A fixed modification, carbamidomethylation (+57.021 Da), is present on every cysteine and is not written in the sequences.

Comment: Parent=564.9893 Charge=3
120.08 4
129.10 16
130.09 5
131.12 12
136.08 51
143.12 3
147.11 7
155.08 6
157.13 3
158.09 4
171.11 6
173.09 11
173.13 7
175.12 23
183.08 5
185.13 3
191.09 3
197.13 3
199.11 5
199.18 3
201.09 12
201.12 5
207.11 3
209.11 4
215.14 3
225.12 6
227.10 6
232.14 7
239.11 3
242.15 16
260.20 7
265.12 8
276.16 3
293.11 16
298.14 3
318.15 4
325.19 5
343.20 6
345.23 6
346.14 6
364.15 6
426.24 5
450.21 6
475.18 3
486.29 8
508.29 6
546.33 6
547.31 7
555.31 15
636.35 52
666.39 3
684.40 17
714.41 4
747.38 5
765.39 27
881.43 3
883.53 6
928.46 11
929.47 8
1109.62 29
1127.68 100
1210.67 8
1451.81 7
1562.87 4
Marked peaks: 147.11 = y1, 260.20 = y2, 486.29 = y4, 684.40 = y6, 883.53 = y8, 1109.62 = y10, 555.31 = y10^2, 1210.67 = y11, 1451.81 = y14, 242.15 = b2, 129.10 = y1-H2O, 130.09 = y1-NH3, 666.39 = y6-H2O, 225.12 = b2-NH3, 298.14 = int PEA, 343.20 = int AGLT, 426.24 = int PEAK
Potential peptides:
1. IQAGLTPEAKPTPELK, near certain
Calculated mass: 1691.9458 Da
Bonds covered: 8 of 15
Organism: Streptomyces rimosus
Precursor neutral mass: 1691.946 Da

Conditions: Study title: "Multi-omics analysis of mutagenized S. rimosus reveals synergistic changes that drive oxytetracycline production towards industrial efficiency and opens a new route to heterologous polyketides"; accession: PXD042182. Species of origin: Streptomyces rimosus subsp. rimosus. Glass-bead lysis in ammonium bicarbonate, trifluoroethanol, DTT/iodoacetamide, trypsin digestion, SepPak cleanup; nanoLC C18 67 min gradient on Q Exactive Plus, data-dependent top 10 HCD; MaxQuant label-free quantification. Conditions of this sample: material: cells. The proteins underwent trypsin digestion. Fragments with a clear isotope pattern were recalculated as singly charged ions.